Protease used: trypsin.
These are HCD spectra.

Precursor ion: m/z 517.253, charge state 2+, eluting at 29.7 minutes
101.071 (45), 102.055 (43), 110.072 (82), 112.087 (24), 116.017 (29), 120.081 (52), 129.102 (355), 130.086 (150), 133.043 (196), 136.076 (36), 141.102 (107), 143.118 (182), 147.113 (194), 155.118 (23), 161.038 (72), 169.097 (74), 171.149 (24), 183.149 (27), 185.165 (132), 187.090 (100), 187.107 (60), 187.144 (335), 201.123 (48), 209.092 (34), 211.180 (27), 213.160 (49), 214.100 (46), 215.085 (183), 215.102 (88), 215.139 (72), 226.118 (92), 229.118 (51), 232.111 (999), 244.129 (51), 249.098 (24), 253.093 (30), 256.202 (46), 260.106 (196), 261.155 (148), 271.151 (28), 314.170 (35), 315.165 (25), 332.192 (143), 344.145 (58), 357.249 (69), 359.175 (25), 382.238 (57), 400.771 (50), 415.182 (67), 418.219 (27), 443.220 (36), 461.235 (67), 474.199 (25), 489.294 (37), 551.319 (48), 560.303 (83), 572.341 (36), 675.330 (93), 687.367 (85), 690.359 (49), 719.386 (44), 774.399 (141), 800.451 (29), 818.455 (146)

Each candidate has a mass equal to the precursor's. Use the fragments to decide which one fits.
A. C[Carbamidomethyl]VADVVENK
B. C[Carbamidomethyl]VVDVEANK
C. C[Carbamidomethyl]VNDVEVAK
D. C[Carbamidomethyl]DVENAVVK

Best fit: B

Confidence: 99%
Ion assignments:
m/z 147.113: y1+
m/z 261.155: y2+
m/z 332.192: y3+
m/z 461.235: y4+
m/z 560.303: y5+
m/z 675.330: y6+
m/z 774.399: y7+
m/z 260.106: b2+
m/z 359.175: b3+
m/z 474.199: b4+
m/z 129.102: y1-H2O+
m/z 130.086: y1-NH3+
m/z 244.129: y2-NH3+
m/z 315.165: y3-NH3+
m/z 443.220: y4-H2O+
m/z 133.043: a1+
m/z 232.111: a2+
m/z 187.107: internal-VD-CO
m/z 201.123: internal-VE-CO
m/z 215.102: internal-VD
m/z 229.118: internal-VE
m/z 314.170: internal-VVD
m/z 344.145: internal-DVE
m/z 415.182: internal-DVEA
m/z 102.055: Imm-E